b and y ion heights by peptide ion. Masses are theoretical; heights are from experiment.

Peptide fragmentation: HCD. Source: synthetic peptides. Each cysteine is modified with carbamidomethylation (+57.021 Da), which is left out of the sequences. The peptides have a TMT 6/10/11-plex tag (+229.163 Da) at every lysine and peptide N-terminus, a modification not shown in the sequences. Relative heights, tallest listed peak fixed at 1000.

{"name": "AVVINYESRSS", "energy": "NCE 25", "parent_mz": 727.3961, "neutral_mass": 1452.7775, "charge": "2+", "mz": [301.207,400.276,436.215,499.344,612.428,631.359,674.875,842.364,889.534,955.448,1018.577,1054.516,1153.585], "intensity": [330,390,1000,340,220,540,530,180,100,220,530,230,160], "ann": ["b1","b2","y4","b3","b4","b9(2+)","b10(2+)","y7","b6","y8","b7","y9","y10"]}

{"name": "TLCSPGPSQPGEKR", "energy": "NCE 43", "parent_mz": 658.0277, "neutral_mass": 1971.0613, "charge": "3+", "mz": [175.119,266.692,331.218,408.250,444.302,472.280,515.796,532.377,564.322,592.833,604.333,641.359,684.875,691.365,718.441,764.891,788.417,815.494,821.433,845.439,1029.524,1030.584,1127.637,1157.582,1184.658,1281.711,1368.743], "intensity": [620,290,960,380,670,60,30,280,270,160,900,870,180,1000,90,90,40,650,70,580,70,120,130,50,140,280,70], "ann": ["y1","y2(2+)","b1","y5(2+)","b2","y6(2+)","y7(2+)","y2","y8(2+)","y9(2+)","b3","y10(2+)","y11(2+)","b4","y4","y12(2+)","b5","y5","y13(2+)","b6","b8","y7","y8","b9","y9","y10","y11"]}

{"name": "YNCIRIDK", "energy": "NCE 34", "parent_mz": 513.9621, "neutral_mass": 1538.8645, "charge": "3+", "mz": [302.697,376.276,380.748,393.234,437.290,468.750,491.303,507.276,517.305,525.292,574.326,582.805,604.387,667.307,780.391], "intensity": [40,900,60,180,80,650,870,350,70,100,330,1000,850,560,140], "ann": ["y3(2+)","y1","y4(2+)","b1","y5(2+)","b5(2+)","y2","b2","y6(2+)","b6(2+)","y7(2+)","b7(2+)","y3","b3","b4"]}

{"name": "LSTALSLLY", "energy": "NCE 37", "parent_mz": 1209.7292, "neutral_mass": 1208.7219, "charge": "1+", "mz": [295.165,343.254,430.286,531.334,602.371,715.455,802.487,915.571,1028.655], "intensity": [20,330,360,660,970,650,1000,330,90], "ann": ["y2","b1","b2","b3","b4","b5","b6","b7","b8"]}

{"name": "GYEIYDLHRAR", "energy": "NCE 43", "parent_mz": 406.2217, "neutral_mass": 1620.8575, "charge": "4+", "mz": [175.119,201.632,246.156,270.162,287.192,326.704,384.217,402.257,450.255,465.749,522.291,539.316,579.298,652.400,692.382], "intensity": [330,20,200,170,1000,730,230,40,740,270,280,30,500,10,20], "ann": ["y1","y3(2+)","y2","y4(2+)","b1","y5(2+)","y6(2+)","y3","b2","y7(2+)","y8(2+)","y4","b3","y5","b4"]}